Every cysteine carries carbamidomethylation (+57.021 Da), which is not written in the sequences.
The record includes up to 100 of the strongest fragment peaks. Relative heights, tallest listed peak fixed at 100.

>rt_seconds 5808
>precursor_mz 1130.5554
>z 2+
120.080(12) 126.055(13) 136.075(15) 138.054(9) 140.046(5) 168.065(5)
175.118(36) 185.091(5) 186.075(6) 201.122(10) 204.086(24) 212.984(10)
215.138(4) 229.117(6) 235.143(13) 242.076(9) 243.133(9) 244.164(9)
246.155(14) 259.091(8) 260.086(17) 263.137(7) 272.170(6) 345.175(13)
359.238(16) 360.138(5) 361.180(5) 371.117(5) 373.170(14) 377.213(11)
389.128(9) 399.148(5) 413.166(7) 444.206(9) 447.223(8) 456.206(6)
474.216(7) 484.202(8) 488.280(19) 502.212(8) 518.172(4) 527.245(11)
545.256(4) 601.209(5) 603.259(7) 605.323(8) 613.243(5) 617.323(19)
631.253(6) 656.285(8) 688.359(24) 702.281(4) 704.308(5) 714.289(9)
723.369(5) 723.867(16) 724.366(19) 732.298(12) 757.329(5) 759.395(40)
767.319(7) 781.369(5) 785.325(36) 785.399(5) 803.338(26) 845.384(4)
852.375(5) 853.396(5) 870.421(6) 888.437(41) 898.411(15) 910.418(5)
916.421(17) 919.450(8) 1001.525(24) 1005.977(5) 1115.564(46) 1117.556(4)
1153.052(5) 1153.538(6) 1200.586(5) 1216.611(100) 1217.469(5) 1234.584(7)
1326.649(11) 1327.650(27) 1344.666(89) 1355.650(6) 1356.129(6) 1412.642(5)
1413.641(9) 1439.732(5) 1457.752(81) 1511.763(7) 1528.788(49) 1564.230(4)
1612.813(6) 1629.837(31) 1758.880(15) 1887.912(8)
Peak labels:
mz,ion
175.118,y1
246.155,y2
359.238,y3
488.280,y4
617.323,y5
688.359,y6
759.395,y7
888.437,y8
1001.525,y9
1115.564,y10
1216.611,y11
1344.666,y12
1457.752,y13
1528.788,y14
1629.837,y15
1758.880,y16
1887.912,y17
260.086,b3
373.170,b4
502.212,b5
631.253,b6
732.298,b7
803.338,b8
916.421,b9
870.421,y8-H2O
1326.649,y12-H2O
1327.650,y12-NH3
1439.732,y13-H2O
1511.763,y14-NH3
1612.813,y15-NH3
242.076,b3-H2O
484.202,b5-H2O
613.243,b6-H2O
714.289,b7-H2O
785.325,b8-H2O
898.411,b9-H2O
345.175,a4
474.216,a5
603.259,a6
704.308,a7
201.122,int. DI-CO
215.138,int. IE-CO
229.117,int. DI
243.133,int. IE
259.091,int. EE
360.138,int. EET
Assignment: GSDIEETALQTNLEAAEEIAR, 0.99
Modified residues: none; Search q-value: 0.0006; Neutral mass: 2259.096 Da

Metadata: The digesting enzyme was trypsin. Mass spectrometer used: Q Exactive HF.